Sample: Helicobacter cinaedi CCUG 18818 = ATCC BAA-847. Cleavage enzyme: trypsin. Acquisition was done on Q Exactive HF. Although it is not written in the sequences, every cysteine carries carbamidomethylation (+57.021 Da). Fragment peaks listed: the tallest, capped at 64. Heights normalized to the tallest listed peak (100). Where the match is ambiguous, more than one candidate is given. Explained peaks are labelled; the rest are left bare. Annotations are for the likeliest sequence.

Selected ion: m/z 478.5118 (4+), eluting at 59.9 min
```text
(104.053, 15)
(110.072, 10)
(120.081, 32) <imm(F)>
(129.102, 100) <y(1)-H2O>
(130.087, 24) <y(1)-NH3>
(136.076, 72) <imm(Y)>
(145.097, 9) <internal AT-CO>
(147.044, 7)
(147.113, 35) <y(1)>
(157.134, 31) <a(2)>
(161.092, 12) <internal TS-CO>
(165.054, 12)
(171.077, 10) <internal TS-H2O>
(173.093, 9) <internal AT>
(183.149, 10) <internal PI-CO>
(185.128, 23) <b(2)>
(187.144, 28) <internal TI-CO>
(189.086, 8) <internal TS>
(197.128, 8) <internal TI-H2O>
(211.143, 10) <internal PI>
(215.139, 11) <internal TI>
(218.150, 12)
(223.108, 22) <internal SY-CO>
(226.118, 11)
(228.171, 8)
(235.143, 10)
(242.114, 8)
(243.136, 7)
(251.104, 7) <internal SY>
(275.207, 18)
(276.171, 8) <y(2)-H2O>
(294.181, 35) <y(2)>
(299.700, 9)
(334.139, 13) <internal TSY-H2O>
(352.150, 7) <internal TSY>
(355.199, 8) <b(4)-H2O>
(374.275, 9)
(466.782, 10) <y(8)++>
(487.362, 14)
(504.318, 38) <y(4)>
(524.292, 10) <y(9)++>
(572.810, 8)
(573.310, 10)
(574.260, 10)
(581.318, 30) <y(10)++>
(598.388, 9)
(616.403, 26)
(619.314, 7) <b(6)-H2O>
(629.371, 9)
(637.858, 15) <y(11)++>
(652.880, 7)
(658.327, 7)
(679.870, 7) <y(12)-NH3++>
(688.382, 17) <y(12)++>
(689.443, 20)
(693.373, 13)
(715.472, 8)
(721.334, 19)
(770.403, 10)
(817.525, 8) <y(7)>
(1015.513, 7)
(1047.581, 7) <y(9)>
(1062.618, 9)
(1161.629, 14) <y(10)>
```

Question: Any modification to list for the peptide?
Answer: No reportable modification.

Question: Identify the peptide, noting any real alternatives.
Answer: IATSYTINDDKGKPIFK (prob. 0.99)
Likely co-fragmented peptide: MNKAEFVELVKK (3+, m/z 479.27): 275.21 (y(2)) | 374.28 (y(3)) | 487.36 (y(4)) | 616.40 (y(5)) | 715.47 (y(6)) | 721.33 (b(6)) | 1062.62 (y(9))